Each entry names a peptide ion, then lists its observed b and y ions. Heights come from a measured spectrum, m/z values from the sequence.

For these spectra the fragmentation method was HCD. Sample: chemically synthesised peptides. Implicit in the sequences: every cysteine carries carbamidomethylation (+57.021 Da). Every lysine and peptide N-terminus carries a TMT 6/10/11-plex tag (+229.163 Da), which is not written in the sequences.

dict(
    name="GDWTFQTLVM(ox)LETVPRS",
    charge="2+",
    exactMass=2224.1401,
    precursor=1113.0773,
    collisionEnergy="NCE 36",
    peaks=[(1277.6727,160,"b9"),(1178.6044,230,"b8"),(1065.5203,240,"b7"),(1060.5560,80,"b16 2+"),(964.4726,240,"b6"),(836.4140,240,"b5"),(801.4465,110,"y7"),(689.3456,380,"b4"),(688.3624,110,"y6"),(588.2979,270,"b3"),(559.3198,310,"y5"),(458.2722,100,"y4"),(402.2186,1000,"b2"),(359.2037,260,"y3"),(287.1917,110,"b1")]
)

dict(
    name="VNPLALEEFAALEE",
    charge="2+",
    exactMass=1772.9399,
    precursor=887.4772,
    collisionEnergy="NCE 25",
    peaks=[(1497.8514,125,"b12"),(1384.7673,437,"b11"),(1313.7302,375,"b10"),(1242.6931,250,"b9"),(1095.6248,687,"b8"),(966.5822,437,"b7"),(837.5396,1000,"b6"),(724.4555,750,"b5"),(679.3297,62,"y6"),(653.4184,312,"b4"),(532.2613,187,"y5"),(461.2242,250,"y4"),(443.2816,187,"b2"),(390.1871,437,"y3"),(277.1030,375,"y2")]
)

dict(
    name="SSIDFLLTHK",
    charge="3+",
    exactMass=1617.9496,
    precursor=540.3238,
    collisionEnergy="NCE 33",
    peaks=[(1106.6295,80,"b8"),(1005.5818,180,"b7"),(892.4977,730,"b6"),(779.4137,1000,"b5"),(727.4664,310,"y4"),(632.3453,980,"b4"),(622.3478,50,"b9 2+"),(614.3823,970,"y3"),(517.3184,90,"b3"),(513.3347,910,"y2"),(494.3131,150,"y6 2+"),(420.7789,60,"y5 2+"),(376.2757,780,"y1"),(364.2368,220,"y4 2+"),(307.6948,440,"y3 2+"),(257.1710,800,"y2 2+")]
)

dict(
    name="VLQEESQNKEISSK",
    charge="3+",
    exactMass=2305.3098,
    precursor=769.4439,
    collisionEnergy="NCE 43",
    peaks=[(1157.6000,40,"b8"),(1149.7244,10,"y6"),(1043.5570,30,"b7"),(989.5465,30,"y13 2+"),(933.0045,20,"y12 2+"),(915.4985,50,"b6"),(878.9959,20,"b11 2+"),(868.9752,20,"y11 2+"),(828.4664,120,"b5"),(822.4539,50,"b10 2+"),(804.4539,30,"y10 2+"),(792.4664,110,"y5"),(757.9326,40,"b9 2+"),(739.9326,40,"y9 2+"),(699.4238,150,"b4"),(696.4166,10,"y8 2+"),(663.4238,160,"y4"),(632.3873,30,"y7 2+"),(575.3658,40,"y6 2+"),(570.3813,210,"b3"),(550.3398,330,"y3"),(463.3078,190,"y2"),(442.3227,380,"b2"),(376.2757,260,"y1"),(329.2386,1000,"b1")]
)

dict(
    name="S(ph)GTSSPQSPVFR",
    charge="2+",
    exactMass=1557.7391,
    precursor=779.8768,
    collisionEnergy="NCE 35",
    peaks=[(1162.5851,430,"y11"),(1105.5636,120,"y10"),(1004.5160,310,"y9"),(954.4131,70,"b7"),(917.4839,340,"y8"),(830.4519,930,"y7"),(733.3992,80,"y6"),(729.3018,90,"b5"),(605.3406,320,"y5"),(555.2377,50,"b3"),(518.3085,610,"y4"),(454.1900,30,"b2"),(415.7296,40,"y7 2+"),(397.1686,410,"b1"),(322.1874,220,"y2"),(175.1190,1000,"y1")]
)

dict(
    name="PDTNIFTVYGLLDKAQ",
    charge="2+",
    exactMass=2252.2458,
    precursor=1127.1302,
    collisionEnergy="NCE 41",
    peaks=[(1337.6938,120,"b10"),(1136.6512,130,"y8"),(1117.6091,140,"b8"),(1018.5406,360,"b7"),(973.5880,170,"y7"),(917.4930,350,"b6"),(803.4824,120,"y5"),(770.4246,520,"b5"),(742.4215,350,"y11 2+"),(690.3984,220,"y4"),(657.3405,900,"b4"),(575.3714,550,"y3"),(543.2976,250,"b3"),(442.2499,1000,"b2")]
)